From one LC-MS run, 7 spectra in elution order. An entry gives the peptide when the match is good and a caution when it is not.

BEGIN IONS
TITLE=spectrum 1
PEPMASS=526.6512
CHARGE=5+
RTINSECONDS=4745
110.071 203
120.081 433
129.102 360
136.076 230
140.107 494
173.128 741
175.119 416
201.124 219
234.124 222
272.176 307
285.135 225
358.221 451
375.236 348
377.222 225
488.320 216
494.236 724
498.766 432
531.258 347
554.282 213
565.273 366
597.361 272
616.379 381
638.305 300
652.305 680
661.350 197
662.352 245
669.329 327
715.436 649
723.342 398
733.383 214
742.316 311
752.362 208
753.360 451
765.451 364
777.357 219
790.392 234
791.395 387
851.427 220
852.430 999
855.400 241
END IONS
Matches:
- ADKDYHFK[Propionyl]VDNDENEHQLSLR	outside chance, 20%
- ADK[Propionyl]DYHFKVDNDENEHQLSLR	outside chance, 15%
- anything else	favoured, 65%
Same sequence; the site is what is uncertain.
Peaks accounted for for the leading candidate: 120.081 = Imm-F | 498.766 = y8++ | 175.119 = y1+ | 616.379 = y5+ | 375.236 = y3+ | 531.258 = b8++ | 638.305 = b10++ | 136.076 = Imm-Y | 377.222 = y6++ | 488.320 = y4+ | 554.282 = y9-H2O++ | 110.071 = Imm-H

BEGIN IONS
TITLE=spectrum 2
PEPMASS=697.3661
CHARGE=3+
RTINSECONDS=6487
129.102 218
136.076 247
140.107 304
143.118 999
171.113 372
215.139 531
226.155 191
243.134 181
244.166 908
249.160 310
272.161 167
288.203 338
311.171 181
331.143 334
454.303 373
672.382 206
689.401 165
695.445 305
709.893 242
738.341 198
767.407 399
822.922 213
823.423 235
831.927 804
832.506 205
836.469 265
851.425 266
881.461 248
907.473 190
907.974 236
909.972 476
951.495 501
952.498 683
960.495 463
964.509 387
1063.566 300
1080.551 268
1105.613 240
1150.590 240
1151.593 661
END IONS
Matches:
- GITGVEDK[Propionyl]ESWHGK[Propionyl]PLPK	probable, 90%
Modifications: propionylation on K8 and propionylation on K14 | Formula: C95H148N24O29 | Precursor mass error: -3.8 ppm | Matched intensity: 59% | Residues the ladder does not order: G1-I2, K8-E9, S10-W11, G13-K14, P15-L16, P17-K18
Peaks accounted for: 143.118 = a2+ | 244.166 = y2+ | 831.927 = y13++ | 215.139 = internal IT | 951.495 = y16-H2O++ | 909.972 = y15++ | 960.495 = y16++ | 767.407 = y12++ | 454.303 = y4+ | 171.113 = b2+ | 695.445 = y6+ | 881.461 = y14++ | 709.893 = y11++ | 1105.613 = y9+ | 823.423 = y13-H2O++ isotope | 129.102 = y1-H2O+ | 822.922 = y13-H2O++ | 832.506 = y7+ | 226.155 = y2-H2O+ | 311.171 = b4-H2O+ | 272.161 = b3+

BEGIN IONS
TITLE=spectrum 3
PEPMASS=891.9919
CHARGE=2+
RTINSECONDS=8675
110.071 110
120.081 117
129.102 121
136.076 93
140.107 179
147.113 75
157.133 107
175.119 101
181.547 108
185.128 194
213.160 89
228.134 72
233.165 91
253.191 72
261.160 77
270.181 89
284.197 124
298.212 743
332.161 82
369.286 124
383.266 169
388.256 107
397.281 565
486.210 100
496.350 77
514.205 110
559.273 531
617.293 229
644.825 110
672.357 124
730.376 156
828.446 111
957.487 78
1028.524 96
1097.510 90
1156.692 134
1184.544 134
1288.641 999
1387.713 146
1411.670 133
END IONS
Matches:
- DFNHINVELSLLGK[Propionyl]K	outside chance, 35%
- anything else	favoured, 65%
Peaks accounted for: 1156.692 = y10+ | 129.102 = y1-H2O+ | 120.081 = Imm-F | 110.071 = Imm-H | 514.205 = b4+ | 388.256 = y3+ | 486.210 = a4+ | 147.113 = y1+

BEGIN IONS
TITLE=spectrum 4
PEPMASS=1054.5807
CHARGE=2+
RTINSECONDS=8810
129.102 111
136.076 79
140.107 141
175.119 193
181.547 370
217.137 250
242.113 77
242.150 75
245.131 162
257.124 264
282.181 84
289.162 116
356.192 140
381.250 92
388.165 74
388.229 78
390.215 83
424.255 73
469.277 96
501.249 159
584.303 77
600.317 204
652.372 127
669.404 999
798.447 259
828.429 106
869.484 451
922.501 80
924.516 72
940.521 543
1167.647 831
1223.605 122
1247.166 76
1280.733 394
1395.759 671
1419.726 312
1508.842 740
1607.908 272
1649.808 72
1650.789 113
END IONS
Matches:
- MIAGQVLDINLAAEPK[Propionyl]VNR	probable, 90%
Modifications: propionylation on K16 | Formula: C92H158N26O28S | Precursor mass error: +0.4 ppm | Matched intensity: 78% | Residues the ladder does not order: M1-I2, A3-Q5, N10-L11, P15-K16
Peaks accounted for: 669.404 = y5+ | 1167.647 = y10+ | 1508.842 = y13+ | 1395.759 = y12+ | 940.521 = y8+ | 869.484 = y7+ | 1280.733 = y11+ | 1607.908 = y14+ | 257.124 = internal AGQ | 798.447 = y6+ | 217.137 = a2+ | 600.317 = b6+ | 175.119 = y1+ | 245.131 = b2+ | 501.249 = b5+ | 356.192 = internal AGQV | 652.372 = y5-NH3+ | 289.162 = y2+ | 828.429 = b8+ | 381.250 = internal PK[Propionyl]V | 282.181 = internal PK[Propionyl] | 388.229 = y3+ | 242.150 = internal IAG

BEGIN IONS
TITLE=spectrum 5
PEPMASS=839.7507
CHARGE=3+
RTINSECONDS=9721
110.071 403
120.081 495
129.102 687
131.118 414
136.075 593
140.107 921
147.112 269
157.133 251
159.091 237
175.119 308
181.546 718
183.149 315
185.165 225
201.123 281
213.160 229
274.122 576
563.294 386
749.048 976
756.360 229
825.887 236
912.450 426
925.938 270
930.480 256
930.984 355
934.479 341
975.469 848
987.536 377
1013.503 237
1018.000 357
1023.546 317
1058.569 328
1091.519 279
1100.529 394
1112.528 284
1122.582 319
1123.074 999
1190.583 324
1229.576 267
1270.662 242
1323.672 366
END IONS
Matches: no confident match

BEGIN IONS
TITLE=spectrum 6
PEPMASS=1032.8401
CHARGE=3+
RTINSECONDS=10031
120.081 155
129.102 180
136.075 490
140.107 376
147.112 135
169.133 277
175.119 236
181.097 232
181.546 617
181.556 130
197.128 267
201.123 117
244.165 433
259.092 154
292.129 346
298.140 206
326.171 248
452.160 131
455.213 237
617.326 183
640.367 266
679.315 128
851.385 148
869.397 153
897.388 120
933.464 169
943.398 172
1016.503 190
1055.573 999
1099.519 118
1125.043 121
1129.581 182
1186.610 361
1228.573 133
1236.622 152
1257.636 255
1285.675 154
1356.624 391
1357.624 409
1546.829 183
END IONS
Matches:
- YQC[Carbamidomethyl]VK[Acetyl]LNDGHFM[Oxidation]PVLGFGTYAPAEVPK	outside chance, 30%
- anything else	favoured, 70%
Peaks accounted for: 136.075 = Imm-Y | 244.165 = y2+ | 292.129 = b2+ | 640.367 = y6+ | 326.171 = internal EVP | 298.140 = internal PAE | 129.102 = y1-H2O+ | 120.081 = Imm-F | 1236.622 = y12+ | 147.112 = y1+ | 452.160 = b3+

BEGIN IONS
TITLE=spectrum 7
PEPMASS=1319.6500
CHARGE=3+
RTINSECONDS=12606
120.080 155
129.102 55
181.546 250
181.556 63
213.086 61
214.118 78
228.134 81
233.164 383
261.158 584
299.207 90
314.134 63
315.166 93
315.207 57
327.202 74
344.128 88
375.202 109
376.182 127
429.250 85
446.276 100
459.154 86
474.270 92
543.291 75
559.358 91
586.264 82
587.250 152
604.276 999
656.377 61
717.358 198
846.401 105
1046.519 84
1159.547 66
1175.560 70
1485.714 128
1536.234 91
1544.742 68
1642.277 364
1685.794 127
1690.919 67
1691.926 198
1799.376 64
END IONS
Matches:
- IFVGGLSPDTPEEK[Carbamidomethyl]IREYFGGFGEVESIELPMDNK	outside chance, 30%
- anything else	favoured, 70%
Peaks accounted for: 604.276 = y5+ | 261.158 = b2+ | 233.164 = a2+ | 1642.277 = y28++ | 717.358 = y6+ | 120.080 = Imm-F | 587.250 = y5-NH3+ | 1485.714 = y25++ | 376.182 = y3+ | 1685.794 = y29++ | 846.401 = y7+ | 446.276 = a5+ | 315.166 = internal EK[Carbamidomethyl] | 474.270 = b5+ | 1536.234 = y26++ | 299.207 = internal K[Carbamidomethyl]I | 344.128 = internal PMD | 1046.519 = y9+ | 586.264 = y5-H2O+ | 228.134 = internal GGL | 214.118 = internal VGG | 327.202 = internal VGGL | 1175.560 = y10+ | 314.134 = internal PDT | 656.377 = b7-H2O+ | 213.086 = internal PD | 129.102 = y1-H2O+

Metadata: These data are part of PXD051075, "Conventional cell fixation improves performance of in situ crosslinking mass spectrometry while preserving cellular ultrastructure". Species listed for the study: Escherichia coli and Homo sapiens. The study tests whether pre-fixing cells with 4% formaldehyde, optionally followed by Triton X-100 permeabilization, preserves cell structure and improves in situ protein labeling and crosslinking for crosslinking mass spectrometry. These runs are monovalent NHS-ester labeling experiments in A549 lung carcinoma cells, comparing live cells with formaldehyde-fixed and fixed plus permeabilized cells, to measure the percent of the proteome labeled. Sample details: strain: A549; material: cells; treatment: 4% formaldehyde fixation; dose: 1 mM labeling reagent; time: 30 min labeling; medium: Ham's F-12K with 10% FBS. Digestion was done with trypsin. These are HCD spectra acquired on Orbitrap Eclipse.